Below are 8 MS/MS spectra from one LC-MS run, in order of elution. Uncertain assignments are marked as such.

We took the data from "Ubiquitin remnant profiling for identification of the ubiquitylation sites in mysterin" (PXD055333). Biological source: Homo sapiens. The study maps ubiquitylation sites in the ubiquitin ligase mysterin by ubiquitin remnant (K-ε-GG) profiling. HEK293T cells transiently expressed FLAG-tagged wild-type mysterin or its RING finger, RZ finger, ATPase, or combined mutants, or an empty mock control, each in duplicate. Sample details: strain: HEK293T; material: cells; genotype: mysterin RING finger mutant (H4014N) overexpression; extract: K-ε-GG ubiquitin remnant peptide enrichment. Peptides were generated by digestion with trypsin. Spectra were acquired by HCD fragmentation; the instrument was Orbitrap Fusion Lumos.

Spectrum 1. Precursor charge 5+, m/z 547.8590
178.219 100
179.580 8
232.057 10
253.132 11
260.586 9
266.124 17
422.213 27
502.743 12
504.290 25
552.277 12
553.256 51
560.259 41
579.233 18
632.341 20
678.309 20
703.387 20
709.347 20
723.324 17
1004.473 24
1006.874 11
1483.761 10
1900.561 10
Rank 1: HQGVMVGMGQK[GG]DSYVGDEAQSK[GG]R - very weak, 30%; or something else - moderate, 70%
Fragment annotation: 266.12: b2 | 422.21: b4 | 502.74: y8^2 | 504.29: y3 | 552.28: y9^2 | 553.26: b5 | 703.39: y5 | 709.35: b7 | 1004.47: y8

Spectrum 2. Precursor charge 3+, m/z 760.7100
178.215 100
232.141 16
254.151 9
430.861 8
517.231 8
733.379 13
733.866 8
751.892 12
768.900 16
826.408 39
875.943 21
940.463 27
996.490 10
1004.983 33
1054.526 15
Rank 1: ATVEEVDAAMNARPHK[GG]VDGR - strong, 90%
PTMs: a diglycine remnant of ubiquitin on K16 | Monoisotopic mass: 2279.1077 Da
Fragment annotation: 232.14: y2 | 254.15: b3-H2O | 733.38: y12^2 | 768.90: y13^2 | 826.41: y14^2 | 875.94: y15^2 | 940.46: y16^2 | 996.49: y17-NH3^2 | 1004.98: y17^2 | 1054.53: y18^2

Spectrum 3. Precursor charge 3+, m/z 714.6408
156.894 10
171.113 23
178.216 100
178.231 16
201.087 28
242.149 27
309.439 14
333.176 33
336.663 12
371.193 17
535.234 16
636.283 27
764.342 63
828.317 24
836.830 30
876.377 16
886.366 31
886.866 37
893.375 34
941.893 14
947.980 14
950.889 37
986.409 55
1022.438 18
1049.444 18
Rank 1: GLAEVQQDGEAEEGATSDGEK with a sodium ion in place of a proton (+21.982 Da); the site is not settled - strong, 90%
Fragment annotation: 171.11: b2 | 201.09: internal AE | 242.15: b3 | 333.18: y3 | 371.19: b4 | 535.23: y5 | 636.28: y6 | 764.34: y8 | 828.32: y16-NH3^2 | 836.83: y16^2 | 886.37: y17^2 | 886.87: y17^2 M+1 | 893.38: y9 | 941.89: y18-H2O^2 | 950.89: y18^2 | 986.41: y19^2 | 1022.44: y10 | 1049.44: b10

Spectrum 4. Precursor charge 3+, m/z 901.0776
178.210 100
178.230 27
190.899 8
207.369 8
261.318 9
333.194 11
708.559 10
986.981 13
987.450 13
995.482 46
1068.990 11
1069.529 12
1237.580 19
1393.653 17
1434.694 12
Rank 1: MEDTSFPSGGNAIGVNSASSK[GG]TDTGR at M+1 - weak, 60%; or something else - weak, 40%
Fragment annotation: 333.19: y3 | 986.98: y20-NH3^2 | 995.48: y20^2 | 1237.58: y11 | 1393.65: y13

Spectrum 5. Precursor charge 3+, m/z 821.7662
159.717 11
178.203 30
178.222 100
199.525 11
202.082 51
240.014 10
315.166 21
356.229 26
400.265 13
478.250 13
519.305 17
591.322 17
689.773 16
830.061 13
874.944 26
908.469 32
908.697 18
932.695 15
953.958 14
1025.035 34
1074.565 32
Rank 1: SNIVTSINFSK[GG]NQLC[Carbamidomethyl]EIPKR at M+1 - weak, 60%; or something else - weak, 40%
Fragment annotation: 202.08: b2 | 315.17: b3 | 400.27: y3 | 1025.04: y16^2 | 1074.57: y17^2

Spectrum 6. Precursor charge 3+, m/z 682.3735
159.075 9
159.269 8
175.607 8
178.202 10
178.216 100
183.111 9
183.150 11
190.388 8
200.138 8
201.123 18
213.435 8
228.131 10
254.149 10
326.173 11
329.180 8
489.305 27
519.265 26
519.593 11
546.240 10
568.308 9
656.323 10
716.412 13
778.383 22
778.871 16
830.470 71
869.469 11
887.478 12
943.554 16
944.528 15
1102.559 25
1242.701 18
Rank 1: TGIGMTK[GG]ADLINNLGTIAK - strong, 90%
PTMs: a diglycine remnant of ubiquitin on K7 | Monoisotopic mass: 2044.0987 Da
Fragment annotation: 159.08: b2 | 200.14: y2-H2O | 201.12: y2-NH3 | 228.13: internal GIG | 254.15: b3-H2O | 329.18: b4 | 489.31: y5 | 830.47: y8 | 887.48: y16^2 | 943.55: y9 | 1102.56: b10 | 1242.70: y12

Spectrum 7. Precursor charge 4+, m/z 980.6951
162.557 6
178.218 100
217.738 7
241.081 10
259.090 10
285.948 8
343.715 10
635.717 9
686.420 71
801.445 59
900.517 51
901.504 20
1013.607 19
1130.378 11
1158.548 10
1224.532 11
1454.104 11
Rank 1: GLEDEQK[GG]MLTESGDPEEEEEEEEELVDPLTTVR at M+1 - weak, 60%; or something else - weak, 40%
Fragment annotation: 343.72: y6^2 | 686.42: y6 | 801.45: y7 | 900.52: y8 | 1013.61: y9 | 1158.55: b9

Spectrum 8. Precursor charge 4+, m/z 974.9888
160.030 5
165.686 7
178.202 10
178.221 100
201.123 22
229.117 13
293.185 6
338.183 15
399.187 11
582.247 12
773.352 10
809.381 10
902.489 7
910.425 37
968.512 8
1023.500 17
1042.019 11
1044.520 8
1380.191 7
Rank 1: DLSTVEALQNLK[GG]NLK[GG]SLDLFNC[Carbamidomethyl]EITNLEDYR - very weak, 30%; or something else - moderate, 70%
Fragment annotation: 201.12: a2 | 229.12: b2 | 338.18: y2 | 399.19: b4-H2O | 582.25: y4 | 809.38: y6 | 910.43: y7 | 1023.50: y8